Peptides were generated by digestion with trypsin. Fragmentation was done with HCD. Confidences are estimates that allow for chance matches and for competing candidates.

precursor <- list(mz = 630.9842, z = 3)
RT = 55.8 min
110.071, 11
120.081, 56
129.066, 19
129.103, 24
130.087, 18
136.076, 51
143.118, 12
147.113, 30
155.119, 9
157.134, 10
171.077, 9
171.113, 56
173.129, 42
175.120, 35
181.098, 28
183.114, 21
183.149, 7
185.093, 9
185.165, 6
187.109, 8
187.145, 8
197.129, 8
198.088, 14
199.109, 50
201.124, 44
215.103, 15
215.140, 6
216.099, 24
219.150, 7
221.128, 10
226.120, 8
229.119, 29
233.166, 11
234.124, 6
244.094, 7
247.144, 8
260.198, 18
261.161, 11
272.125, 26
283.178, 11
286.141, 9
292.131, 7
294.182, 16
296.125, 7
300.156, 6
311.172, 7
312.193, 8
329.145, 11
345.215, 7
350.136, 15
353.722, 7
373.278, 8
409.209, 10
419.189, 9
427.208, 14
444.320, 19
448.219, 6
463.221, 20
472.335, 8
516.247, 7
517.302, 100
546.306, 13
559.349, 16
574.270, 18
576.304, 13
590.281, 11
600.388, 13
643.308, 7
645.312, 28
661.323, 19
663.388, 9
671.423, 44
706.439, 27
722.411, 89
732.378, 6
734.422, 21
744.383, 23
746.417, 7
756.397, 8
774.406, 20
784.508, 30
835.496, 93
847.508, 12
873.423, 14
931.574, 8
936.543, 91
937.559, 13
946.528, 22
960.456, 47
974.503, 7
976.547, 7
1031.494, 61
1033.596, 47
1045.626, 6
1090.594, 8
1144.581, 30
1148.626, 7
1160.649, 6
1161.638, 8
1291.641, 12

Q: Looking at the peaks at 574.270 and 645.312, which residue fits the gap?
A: The gap amounts to 71.042; the matching residue is alanine (A) at residue mass 71.037.

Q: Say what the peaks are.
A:
immonium H	110.07
immonium F	120.08
b2	129.07
y1	175.12
b3-H2O	198.09
b3	216.10
int(GDV)	272.13
int(IGD)	286.14
int(EVA)	300.16
b4-H2O	311.17
y3	427.21
y9 2+	516.25
y4	574.27
y5	645.31
y6	744.38
y7	873.42
y8	960.46
y9	1031.49
y10	1144.58
y11	1291.64

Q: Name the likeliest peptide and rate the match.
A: GASIGDVFLASEVAFHDR
Match confidence: 99%
Probable second peptide in the scan: LDPTIYDALIK (2+, m/z 631.36): y1 147.11, b2 229.12, y2 260.20, y4 444.32, y5 559.35, y6 722.41, y7 835.50, y8 936.54, y9 1033.60, y10 1148.63